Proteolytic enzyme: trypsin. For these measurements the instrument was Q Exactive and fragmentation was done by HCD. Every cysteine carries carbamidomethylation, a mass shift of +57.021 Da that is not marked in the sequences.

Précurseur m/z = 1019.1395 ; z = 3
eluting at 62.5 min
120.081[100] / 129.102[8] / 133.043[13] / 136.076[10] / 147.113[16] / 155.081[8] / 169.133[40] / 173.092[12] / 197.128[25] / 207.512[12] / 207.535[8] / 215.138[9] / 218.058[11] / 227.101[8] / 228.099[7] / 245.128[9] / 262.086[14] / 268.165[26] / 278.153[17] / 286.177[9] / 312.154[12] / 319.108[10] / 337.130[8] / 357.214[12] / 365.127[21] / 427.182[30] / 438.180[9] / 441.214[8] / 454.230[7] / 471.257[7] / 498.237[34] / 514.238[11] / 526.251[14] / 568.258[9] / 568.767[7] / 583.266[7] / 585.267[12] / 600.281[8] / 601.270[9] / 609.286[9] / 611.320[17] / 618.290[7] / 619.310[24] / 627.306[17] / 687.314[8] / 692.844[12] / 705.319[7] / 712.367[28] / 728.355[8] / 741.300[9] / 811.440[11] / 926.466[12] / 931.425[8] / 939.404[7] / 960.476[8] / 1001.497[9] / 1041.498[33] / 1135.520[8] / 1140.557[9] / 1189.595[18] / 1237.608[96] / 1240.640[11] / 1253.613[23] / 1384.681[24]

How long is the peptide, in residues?
28 residues long.

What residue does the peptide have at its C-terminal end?
The residue is lysine (K).

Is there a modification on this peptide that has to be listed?
Yes. Modification list: oxidation on M6.

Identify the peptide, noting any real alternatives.
1) ATIANM[+15.9949]SPEFGATCGFFPVDDVTLGYMK - 99%

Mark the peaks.
120.081 imm(F), 129.102 y1-H2O, 133.043 imm(C(cam)), 136.076 imm(Y), 147.113 y1, 155.081 b2-H2O, 169.133 int. PV-CO, 173.092 b2, 197.128 int. PV, 215.138 int. TI, 218.058 int. CG, 227.101 int. PE, 245.128 int. FP, 262.086 int. NM[+15.9949], 268.165 b3-H2O, 278.153 y2, 286.177 b3, 312.154 int. PVD, 319.108 int. TCG, 357.214 b4, 365.127 int. CGF, 427.182 int. PVDD, 441.214 y3, 454.230 b5-NH3, 471.257 b5, 498.237 y4, 526.251 int. PVDDV, 600.281 b6-H2O, 601.270 b6-NH3, 611.320 y5, 618.290 b6, 619.310 y11^2+, 687.314 b7-H2O, 692.844 y12^2+, 705.319 b7, 712.367 y6, 811.440 y7, 926.466 y8, 931.425 b9, 1041.498 y9, 1135.520 b11, 1140.557 y10, 1237.608 y11, 1384.681 y12

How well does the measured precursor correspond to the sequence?
Expected m/z 1019.1344; deviation +5.0 ppm.

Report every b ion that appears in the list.
b2, b3, b4, b5, b6, b7, b9 and b11.

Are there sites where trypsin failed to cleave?
There are none.